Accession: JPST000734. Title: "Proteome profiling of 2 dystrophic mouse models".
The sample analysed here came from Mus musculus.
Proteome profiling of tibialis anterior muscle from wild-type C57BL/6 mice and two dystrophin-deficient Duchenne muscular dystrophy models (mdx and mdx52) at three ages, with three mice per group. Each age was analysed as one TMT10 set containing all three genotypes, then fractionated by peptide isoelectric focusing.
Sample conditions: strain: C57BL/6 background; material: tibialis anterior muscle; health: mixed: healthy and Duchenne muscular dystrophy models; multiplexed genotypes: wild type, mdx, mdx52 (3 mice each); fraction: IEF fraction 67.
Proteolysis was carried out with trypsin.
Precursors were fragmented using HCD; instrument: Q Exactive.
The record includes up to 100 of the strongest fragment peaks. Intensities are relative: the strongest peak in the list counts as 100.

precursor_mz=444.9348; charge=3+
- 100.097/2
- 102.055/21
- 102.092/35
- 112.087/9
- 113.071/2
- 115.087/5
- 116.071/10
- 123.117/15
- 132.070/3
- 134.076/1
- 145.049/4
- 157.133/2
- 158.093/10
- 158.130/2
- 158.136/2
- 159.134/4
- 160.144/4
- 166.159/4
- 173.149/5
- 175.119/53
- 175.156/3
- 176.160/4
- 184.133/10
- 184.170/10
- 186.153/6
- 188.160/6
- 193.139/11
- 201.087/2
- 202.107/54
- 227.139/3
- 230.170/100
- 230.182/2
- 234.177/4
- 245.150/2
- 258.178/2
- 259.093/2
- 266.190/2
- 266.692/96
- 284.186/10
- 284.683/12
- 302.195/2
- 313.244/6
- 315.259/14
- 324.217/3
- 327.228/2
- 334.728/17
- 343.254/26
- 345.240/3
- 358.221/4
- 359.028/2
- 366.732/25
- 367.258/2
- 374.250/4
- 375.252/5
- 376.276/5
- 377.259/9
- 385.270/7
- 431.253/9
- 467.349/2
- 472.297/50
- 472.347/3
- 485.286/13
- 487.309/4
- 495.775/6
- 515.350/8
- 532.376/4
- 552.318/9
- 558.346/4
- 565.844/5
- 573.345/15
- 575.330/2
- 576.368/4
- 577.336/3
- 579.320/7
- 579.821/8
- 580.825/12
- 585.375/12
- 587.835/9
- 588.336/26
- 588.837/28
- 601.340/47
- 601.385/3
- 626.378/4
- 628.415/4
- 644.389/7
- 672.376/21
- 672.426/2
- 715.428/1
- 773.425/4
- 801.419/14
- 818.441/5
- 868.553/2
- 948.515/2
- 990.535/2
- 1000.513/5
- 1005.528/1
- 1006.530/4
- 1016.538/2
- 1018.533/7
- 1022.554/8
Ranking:
* [+229.1629]-LEEAERK[+229.1629] (95%)
Modified residues: a TMT 6/10/11-plex tag on the N-terminus and a TMT 6/10/11-plex tag on K7; Calculated mass: 1331.7815 Da; Precursor mass error: +0.8 ppm; Intensity explained: 46%; Bond coverage: 6 of 6; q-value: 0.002; Protein: Max-interacting protein 1 (Mxi1, P50540); Observed mass: 1331.783 Da
Peak labels:
230.170: tag ion
266.692: y2 2+
472.297: b2
601.340: b3
343.254: b1
366.732: y4 2+
102.055: Imm-E
672.376: b4
573.345: a3
801.419: b5
315.259: a1
431.253: y5 2+
112.087: Imm-R-NH3
515.350: y2-NH3
644.389: y3-NH3
495.775: y6 2+
376.276: y1
773.425: a5
358.221: y4-NH3 2+
532.376: y2
258.178: y2-NH3 2+
990.535: y6
715.428: y4-NH3